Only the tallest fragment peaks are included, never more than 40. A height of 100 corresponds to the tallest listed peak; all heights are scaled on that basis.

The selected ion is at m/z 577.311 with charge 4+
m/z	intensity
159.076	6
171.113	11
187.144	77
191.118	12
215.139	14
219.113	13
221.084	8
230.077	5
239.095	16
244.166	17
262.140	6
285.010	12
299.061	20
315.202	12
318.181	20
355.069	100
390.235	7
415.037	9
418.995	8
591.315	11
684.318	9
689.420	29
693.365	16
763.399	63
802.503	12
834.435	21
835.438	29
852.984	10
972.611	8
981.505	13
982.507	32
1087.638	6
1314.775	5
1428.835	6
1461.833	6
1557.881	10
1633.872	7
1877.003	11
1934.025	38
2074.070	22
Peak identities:
- a2, 187.144
- b2, 215.139
- a3, 244.166
- y2, 262.140
- internal-SVK, 315.202
- y3, 390.235
- y6, 689.420
- y7, 802.503
- y15^2, 852.984
- y9, 972.611
- y10, 1087.638
- y13, 1428.835
- y14, 1557.881
- y16, 1877.003
- y17, 1934.025
- y19-H2O, 2074.070
Candidate sequences: {"TLGTGD[Carbamidomethyl]FENVKDGLLISVKDK": "about even", "[Carbamidomethyl]-TLGTGDFENVKDGLLISVKDK": "less likely"}
Localization is not certain.

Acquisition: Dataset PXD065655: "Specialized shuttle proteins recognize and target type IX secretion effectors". The sample analysed here came from Flavobacterium johnsoniae. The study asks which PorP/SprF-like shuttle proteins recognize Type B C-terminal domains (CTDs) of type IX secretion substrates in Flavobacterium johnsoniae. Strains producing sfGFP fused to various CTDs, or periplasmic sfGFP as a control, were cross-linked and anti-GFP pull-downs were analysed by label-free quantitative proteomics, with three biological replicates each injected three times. Cells cross-linked with DSSO, lysed in DDM, anti-GFP agarose pull-down, short SDS-PAGE stacking, in-gel trypsin digest; nanoLC C18 50 cm, Q Exactive Plus, data-dependent top-10 HCD, label-free quantification. Sample conditions: strain: CJ1827 (streptomycin-resistant derivative of ATCC 17061); material: cell lysate; medium: Casitone Yeast Extract (CYE); extract: anti-GFP co-immunoprecipitation after DSSO cross-linking. Proteins were proteolysed with trypsin. For these measurements the instrument was Q Exactive Plus. Fragment peaks have been charge-reduced to 1+ wherever their charge could be determined.